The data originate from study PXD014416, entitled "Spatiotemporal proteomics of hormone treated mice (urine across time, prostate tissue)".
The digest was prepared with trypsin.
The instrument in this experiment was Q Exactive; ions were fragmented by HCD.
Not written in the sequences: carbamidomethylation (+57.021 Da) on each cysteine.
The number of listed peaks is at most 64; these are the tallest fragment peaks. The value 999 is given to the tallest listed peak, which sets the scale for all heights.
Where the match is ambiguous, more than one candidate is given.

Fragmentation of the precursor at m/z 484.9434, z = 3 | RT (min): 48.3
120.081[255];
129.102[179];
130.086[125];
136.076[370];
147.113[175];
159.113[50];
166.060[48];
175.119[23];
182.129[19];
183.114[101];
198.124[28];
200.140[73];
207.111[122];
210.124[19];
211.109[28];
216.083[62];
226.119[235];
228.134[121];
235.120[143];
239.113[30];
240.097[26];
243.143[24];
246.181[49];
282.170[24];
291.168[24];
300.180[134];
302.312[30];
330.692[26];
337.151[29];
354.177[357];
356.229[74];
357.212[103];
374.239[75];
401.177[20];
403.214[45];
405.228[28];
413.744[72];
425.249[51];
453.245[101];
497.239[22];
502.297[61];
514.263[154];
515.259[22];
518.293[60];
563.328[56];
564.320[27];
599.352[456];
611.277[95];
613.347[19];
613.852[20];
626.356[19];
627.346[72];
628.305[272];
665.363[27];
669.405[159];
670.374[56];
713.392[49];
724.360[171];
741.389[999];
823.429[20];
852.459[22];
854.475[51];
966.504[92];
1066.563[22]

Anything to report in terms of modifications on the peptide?
Nope.

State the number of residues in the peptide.
The peptide has 12 residues.

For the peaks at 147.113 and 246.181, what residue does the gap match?
The gap comes to 99.068. The residue that fits is valine (V), residue mass 99.068.

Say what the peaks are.
129.102 y1-H2O, 130.086 y1-NH3, 147.113 y1, 198.124 int(PQ-CO), 200.140 a2, 210.124 b2-H2O, 211.109 b2-NH3, 226.119 int(PQ), 228.134 b2, 243.143 y4-NH3²⁺, 246.181 y2, 300.180 y5²⁺, 354.177 int(PQQ), 356.229 y3-H2O, 357.212 y3-NH3, 374.239 y3, 401.177 int(RED), 405.228 y7-H2O²⁺, 453.245 int(PQQV), 502.297 y4, 514.263 int(LRED), 599.352 y5, 613.347 y10²⁺, 613.852 y10²⁺ isotope, 626.356 b5, 670.374 y11²⁺, 713.392 a6, 724.360 b6-NH3, 741.389 b6, 854.475 b7

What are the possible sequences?
1. LNLREDIPQQVK (99%)

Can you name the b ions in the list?
b2, b5, b6 and b7.

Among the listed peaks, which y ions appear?
y1, y2, y3, y4, y5, y10 and y11.

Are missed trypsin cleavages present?
Yes; the enzyme missed 1, after R4.

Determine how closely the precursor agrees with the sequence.
The deviation from the calculated m/z of 484.9438 is -0.9 ppm.